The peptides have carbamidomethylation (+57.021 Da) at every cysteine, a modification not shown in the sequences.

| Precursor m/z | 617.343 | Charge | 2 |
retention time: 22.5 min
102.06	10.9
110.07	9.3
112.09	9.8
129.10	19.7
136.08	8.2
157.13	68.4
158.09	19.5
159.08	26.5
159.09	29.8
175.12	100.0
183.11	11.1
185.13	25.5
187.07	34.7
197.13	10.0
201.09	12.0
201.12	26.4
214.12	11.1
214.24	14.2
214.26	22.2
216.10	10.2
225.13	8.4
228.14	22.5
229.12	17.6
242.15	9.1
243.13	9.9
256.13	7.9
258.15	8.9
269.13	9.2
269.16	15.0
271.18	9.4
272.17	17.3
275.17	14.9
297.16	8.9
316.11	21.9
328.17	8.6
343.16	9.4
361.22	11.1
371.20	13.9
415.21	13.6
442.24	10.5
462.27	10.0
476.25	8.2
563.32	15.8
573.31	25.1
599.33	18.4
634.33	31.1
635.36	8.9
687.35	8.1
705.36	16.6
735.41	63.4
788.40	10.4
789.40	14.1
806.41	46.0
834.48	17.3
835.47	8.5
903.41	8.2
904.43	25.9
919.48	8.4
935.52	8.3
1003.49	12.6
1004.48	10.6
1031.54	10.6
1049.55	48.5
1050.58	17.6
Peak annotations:
y_1 175.12
y_3 361.22
y_4 462.27
y_5 563.32
y_7 735.41
y_8 834.48
y_9 935.52
y_11 1049.55
b_2 185.13
b_3 242.15
y_1-NH3 158.09
y_11-H2O 1031.54
y_12-NH3^2 573.31
a_2 157.13
internal-GGT 216.10
internal-LGG 228.14
internal-GTV 258.15
imm R-NH3 112.09
Top candidate: ALGGTVTATTSVR, probability 0.99
Molecular formula: C51H92N16O19
Calculated mass: 1232.6725 Da
Explained intensity: 41%
Backbone bonds with an ion: 9 of 12
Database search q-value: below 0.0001
Residues whose order the peaks leave open: A1-L2, T7-A8, S11-V12
Likely interfering peptide: DAELTASADSVR [z=2] - b_2 187.07, b_3 316.11, y_4 476.25, y_7 705.36, y_8 806.41

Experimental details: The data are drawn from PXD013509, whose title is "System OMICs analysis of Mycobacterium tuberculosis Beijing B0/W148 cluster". Species of origin: Mycobacterium tuberculosis. Proteogenomic and multi-omics characterisation of Mycobacterium tuberculosis strain RUS_B0, a representative of the Beijing B0/W148 cluster, compared with reference strain H37Rv. Label-free proteomics of cultured cells was combined with genome and RNA-seq data to find expression differences, correct gene start sites and identify new genes; the H37Rv proteome came from a separate dataset. The sample: material: cells; medium: Middlebrook 7H9 with OADC; extract: whole-cell lysate, in-gel trypsin digest. Proteolytic enzyme: trypsin. Acquisition instrument: Q Exactive.